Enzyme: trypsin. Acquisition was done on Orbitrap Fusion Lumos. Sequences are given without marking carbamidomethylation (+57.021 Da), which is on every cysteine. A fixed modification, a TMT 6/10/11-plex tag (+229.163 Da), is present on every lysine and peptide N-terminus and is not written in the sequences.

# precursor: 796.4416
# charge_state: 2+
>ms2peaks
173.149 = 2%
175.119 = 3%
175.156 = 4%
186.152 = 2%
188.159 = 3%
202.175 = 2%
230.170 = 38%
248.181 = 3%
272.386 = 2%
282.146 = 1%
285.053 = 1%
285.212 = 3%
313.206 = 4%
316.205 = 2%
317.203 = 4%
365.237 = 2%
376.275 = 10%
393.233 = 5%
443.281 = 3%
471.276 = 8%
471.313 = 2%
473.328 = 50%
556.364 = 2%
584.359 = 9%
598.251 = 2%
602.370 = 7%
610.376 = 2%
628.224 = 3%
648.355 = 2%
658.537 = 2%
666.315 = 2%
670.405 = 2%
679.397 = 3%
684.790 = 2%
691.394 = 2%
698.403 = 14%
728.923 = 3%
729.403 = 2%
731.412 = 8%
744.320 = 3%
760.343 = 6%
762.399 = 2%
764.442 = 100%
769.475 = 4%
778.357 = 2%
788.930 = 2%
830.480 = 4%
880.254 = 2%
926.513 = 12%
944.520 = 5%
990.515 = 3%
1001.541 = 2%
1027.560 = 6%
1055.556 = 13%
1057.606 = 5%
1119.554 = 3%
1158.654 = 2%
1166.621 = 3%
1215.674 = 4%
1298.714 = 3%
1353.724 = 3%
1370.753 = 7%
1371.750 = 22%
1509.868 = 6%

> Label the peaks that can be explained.
376.275 → y(1)
473.328 → y(2)
602.370 → y(3)
731.412 → y(4)
830.480 → y(5)
944.520 → y(6)
1057.606 → y(7)
1158.654 → y(8)
1215.674 → y(9)
648.355 → b(4)
762.399 → b(5)
990.515 → b(7)
1119.554 → b(8)
584.359 → y(3)-H2O
926.513 → y(6)-H2O
471.276 → b(3)-CH4SO
698.403 → b(5)-CH4SO
1055.556 → b(8)-CH4SO
764.442 → prec-CH4SO^2
230.170 → intact tag

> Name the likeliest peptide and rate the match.
M(+15.99)GTLNVEEPK
Assignment confidence: 0.99

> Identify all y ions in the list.
y1, y2, y3, y4, y5, y6, y7, y8 and y9.

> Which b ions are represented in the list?
b4, b5, b7 and b8.

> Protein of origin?
Tudor domain-containing protein 3 (Tdrd3, Q91W18), residues 374 to 383.